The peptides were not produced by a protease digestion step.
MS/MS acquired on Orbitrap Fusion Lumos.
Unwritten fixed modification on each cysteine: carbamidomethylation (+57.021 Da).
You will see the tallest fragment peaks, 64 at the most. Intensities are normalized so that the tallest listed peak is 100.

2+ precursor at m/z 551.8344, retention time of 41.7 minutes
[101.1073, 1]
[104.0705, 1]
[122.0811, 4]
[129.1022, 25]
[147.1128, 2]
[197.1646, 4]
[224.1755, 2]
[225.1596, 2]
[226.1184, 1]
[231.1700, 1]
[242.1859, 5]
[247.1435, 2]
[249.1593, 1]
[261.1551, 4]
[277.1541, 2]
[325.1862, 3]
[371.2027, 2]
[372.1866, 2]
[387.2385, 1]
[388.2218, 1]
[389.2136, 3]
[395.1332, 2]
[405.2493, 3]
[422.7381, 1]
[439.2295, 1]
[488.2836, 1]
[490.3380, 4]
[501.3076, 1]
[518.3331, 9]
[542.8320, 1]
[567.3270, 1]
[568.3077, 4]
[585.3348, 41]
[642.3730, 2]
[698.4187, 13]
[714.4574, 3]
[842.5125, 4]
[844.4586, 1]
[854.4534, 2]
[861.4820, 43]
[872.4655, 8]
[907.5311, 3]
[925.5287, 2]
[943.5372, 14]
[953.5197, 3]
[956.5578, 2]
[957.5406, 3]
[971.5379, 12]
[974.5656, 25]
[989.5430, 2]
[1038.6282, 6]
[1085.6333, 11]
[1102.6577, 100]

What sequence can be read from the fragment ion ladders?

The 2+ precursor ion, m/z 551.8344, has neutral mass 1101.654 Da.

From the C-terminus, the y series, with water plus one proton (19.018) as its origin:
y1 147.1128: +128.0950 = K
y2 261.1551: +114.0423 = N
y3 389.2136: +128.0585 = Q
y4 488.2836: +99.0700 = V
y5 585.3348: +97.0512 = P
y6 698.4187: +113.0839 = L/I
y7 861.4820: +163.0633 = Y
y8 974.5656: +113.0836 = L/I
What is left from the last y ion to MH+: 128.10 = K

b series read N-terminus first; origin at a proton (1.007):
b2 242.1859: +241.1786 = maybe K + L/I; order not shown
b3 405.2493: +163.0634 = Y
b4 518.3331: +113.0838 = L/I
b6 714.4574: +196.1243 = maybe P + V; order not shown
b7 842.5125: +128.0551 = Q
b8 956.5578: +114.0453 = N
Between the last b ion and the whole peptide (MH+ - H2O): 128.09 = K

KLYLPVQNK matches; calculated mass 1101.655 Da. The steps do not tell L from I, so the letters chosen there are not shown by the ladders.

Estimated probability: 99%
Annotated peaks: y1 = 147.1128 | y2 = 261.1551 | y3 = 389.2136 | y4 = 488.2836 | y5 = 585.3348 | y6 = 698.4187 | y7 = 861.4820 | y8 = 974.5656 | b2 = 242.1859 | b3 = 405.2493 | b4 = 518.3331 | b6 = 714.4574 | b7 = 842.5125 | b8 = 956.5578 | y1-H2O = 129.1022 | y3-H2O = 371.2027 | y3-NH3 = 372.1866 | y5-NH3 = 568.3077 | y7-NH3 = 844.4586 | y8-NH3 = 957.5406 | b2-H2O = 224.1755 | b2-NH3 = 225.1596 | b3-H2O = 387.2385 | b3-NH3 = 388.2218 | b4-NH3 = 501.3076 | a1 = 101.1073 | a4 = 490.3380 | prec-H2O²⁺ = 542.8320 | prec = 1102.6577 | int. LY-CO = 249.1593 | int. LY = 277.1541 | int. PVQ = 325.1862 | int. PVQN = 439.2295